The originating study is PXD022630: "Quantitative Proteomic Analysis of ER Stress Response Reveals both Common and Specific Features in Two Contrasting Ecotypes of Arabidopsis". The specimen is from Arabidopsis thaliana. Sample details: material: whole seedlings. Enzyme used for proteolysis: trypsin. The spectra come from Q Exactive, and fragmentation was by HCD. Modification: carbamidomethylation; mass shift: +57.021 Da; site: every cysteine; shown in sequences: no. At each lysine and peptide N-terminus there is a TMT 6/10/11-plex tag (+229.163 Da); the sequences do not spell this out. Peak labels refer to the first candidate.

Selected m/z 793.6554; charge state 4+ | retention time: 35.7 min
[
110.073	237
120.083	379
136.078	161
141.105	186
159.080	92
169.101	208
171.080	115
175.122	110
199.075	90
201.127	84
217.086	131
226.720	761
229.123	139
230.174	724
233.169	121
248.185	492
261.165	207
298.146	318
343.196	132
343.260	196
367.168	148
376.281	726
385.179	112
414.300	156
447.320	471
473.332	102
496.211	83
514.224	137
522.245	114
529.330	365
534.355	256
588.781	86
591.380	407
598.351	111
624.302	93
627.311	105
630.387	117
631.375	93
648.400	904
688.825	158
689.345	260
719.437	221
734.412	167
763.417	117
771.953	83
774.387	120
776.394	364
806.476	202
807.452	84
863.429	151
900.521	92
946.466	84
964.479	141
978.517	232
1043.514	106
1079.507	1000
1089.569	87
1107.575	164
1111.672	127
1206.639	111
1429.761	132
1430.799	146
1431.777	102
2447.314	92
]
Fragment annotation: F immonium at 120.083; int(PA-CO) at 141.105; int(SA) at 159.080; int(PA) at 169.101; int(TD-H2O) at 199.075; int(VE-CO) at 201.127; int(TD) at 217.086; int(VE) at 229.123; intact tag at 230.174; int(IF-CO) at 233.169; int(IF) at 261.165; int(PAE) at 298.146; b1 at 343.260; y1 at 376.281; int(TDPA) at 385.179; b2 at 414.300; y2 at 447.320; int(PAESE) at 514.224; b3 at 529.330; y3 at 534.355; y4 at 591.380; int(PAESEI) at 627.311; y5-H2O at 630.387; y5-NH3 at 631.375; y5 at 648.400; y6 at 719.437; b5 at 776.394; y7 at 806.476; b6 at 863.429; b7-H2O at 946.466; b7 at 964.479; y9 at 978.517; b8 at 1079.507; y10-H2O at 1089.569; y10 at 1107.575; y11 at 1206.639
Peptide matches:
#1 LADCSSTDPAESEIFIVEGDSAGGSAK | 99%
Elemental formula: C128[13C]8H217N31[15N]2O51S
Calculated monoisotopic mass: 3170.5331 Da
Mass error: +18.7 ppm
Explained intensity: 68%
Cleavages seen: 17 of 26
Precursor neutral mass: 3170.592 Da
Order taken from the database: C4-S5, P9-I16, G19-D20